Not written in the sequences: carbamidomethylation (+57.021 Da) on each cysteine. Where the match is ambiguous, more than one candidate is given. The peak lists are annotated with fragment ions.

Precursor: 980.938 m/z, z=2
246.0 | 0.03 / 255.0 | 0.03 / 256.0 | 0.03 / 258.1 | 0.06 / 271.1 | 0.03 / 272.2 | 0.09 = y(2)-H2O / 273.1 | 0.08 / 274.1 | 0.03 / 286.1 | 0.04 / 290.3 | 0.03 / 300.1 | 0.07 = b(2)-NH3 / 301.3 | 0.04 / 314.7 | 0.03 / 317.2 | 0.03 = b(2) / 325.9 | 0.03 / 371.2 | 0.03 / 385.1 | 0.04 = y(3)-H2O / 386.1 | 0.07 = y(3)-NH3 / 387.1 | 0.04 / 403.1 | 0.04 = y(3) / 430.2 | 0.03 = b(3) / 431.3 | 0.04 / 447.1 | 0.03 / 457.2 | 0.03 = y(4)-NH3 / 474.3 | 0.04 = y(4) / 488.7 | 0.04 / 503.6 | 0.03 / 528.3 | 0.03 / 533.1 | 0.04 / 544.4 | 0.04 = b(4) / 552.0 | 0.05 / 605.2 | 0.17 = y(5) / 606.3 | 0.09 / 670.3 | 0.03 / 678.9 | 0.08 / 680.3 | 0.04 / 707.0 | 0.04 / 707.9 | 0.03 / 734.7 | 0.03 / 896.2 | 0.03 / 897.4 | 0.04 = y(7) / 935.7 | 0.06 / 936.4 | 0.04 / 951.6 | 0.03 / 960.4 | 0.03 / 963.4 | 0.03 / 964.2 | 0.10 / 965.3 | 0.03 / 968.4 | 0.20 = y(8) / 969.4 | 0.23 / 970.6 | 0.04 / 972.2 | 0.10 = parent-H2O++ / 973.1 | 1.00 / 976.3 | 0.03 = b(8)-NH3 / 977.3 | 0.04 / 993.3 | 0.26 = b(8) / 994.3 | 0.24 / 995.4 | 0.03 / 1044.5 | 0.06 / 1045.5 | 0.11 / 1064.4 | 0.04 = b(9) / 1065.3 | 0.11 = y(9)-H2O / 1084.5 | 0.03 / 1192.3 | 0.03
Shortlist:
1) RCLNYGNDAYEMALDR | 99%
Molecular formula: C81H125N25O28S2 | Monoisotopic mass: 1959.8567 Da | Intensity explained: 30% | Cleavages seen: 8 of 15 | Taxon: Bacillus subtilis

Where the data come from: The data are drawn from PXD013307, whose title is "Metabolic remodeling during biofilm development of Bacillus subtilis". In terms of species, the sample is from Bacillus subtilis subsp. subtilis NCIB 3610 = ATCC 6051 = DSM 10. Experimental condition: strain: NCIB 3610; material: pellicle biofilm cells; time: 32 h. Enzyme used for proteolysis: trypsin. Spectra were acquired by HCD fragmentation. The fragment scans are low resolution (about ±0.5 m/z).